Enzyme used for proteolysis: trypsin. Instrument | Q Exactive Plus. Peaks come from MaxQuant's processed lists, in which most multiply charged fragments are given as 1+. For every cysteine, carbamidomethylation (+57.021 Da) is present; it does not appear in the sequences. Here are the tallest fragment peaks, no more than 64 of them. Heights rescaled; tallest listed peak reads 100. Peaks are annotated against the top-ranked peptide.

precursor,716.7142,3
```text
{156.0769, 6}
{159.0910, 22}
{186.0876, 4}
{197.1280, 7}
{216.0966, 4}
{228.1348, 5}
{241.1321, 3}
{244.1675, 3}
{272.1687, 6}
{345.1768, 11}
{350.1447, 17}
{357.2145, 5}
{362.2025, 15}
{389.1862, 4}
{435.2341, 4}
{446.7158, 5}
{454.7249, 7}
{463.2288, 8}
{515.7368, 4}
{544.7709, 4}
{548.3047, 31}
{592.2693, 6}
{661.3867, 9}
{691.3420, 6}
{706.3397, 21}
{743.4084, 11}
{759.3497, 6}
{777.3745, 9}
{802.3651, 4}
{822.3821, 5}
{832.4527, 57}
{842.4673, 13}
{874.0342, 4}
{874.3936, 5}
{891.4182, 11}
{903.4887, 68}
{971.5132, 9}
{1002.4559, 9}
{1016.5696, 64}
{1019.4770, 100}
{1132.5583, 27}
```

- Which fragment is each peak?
  362.2025 -> y3 +NTK; 548.3047 -> y5 +SV; 661.3867 -> y6 +I; 832.4527 -> y8 +GN; 903.4887 -> y9 +A; 1016.5696 -> y10 +L; 357.2145 -> b3 +KVE; 706.3397 -> b6 +YGE; 777.3745 -> b7 +A; 891.4182 -> b8 +N; 1019.4770 -> b9 +Q; 1132.5583 -> b10 +I; 345.1768 -> y3-NH3; 874.3936 -> b8-NH3; 1002.4559 -> b9-NH3; 186.0876 -> internal AN; 216.0966 -> internal NT; 228.1348 -> internal NI

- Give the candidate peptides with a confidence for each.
  KVEYGEANQILAGNISVNTK (0.99)

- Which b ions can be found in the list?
  b3, b6, b7, b8, b9 and b10.

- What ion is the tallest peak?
  Ion b9 is the peak at m/z 1019.4770: the first 9 residues (KVEYGEANQ), charge 1+.